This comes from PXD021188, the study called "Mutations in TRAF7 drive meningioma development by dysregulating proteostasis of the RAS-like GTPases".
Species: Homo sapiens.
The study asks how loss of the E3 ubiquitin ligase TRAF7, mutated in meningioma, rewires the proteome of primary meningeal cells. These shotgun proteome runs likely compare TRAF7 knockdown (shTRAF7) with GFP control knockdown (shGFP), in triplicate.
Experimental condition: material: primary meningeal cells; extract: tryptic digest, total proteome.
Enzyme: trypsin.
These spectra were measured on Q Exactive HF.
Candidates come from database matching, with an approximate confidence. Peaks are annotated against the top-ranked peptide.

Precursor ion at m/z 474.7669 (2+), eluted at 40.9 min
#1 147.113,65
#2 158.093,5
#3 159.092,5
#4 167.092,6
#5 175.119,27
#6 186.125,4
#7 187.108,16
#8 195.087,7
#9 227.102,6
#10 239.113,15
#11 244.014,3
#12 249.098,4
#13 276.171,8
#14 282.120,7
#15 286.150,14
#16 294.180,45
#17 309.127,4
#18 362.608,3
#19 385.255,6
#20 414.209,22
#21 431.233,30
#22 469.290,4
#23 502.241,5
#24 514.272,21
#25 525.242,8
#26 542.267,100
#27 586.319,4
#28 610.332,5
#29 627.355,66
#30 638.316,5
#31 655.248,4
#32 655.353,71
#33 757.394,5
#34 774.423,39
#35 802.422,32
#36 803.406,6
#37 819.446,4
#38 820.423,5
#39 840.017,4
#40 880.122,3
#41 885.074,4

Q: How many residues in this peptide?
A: 7 amino acid residues.

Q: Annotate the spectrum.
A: 147.11 (y1), 276.17 (y2-H2O), 286.15 (b2), 294.18 (y2), 414.21 (b3), 514.27 (a4), 525.24 (b4-NH3), 542.27 (b4), 627.36 (a5), 655.35 (b5), 774.42 (a6), 802.42 (b6)

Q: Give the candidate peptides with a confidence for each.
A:
* REQQLFK	secure

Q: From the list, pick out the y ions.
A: y1 and y2.

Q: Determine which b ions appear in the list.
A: b2, b3, b4, b5 and b6.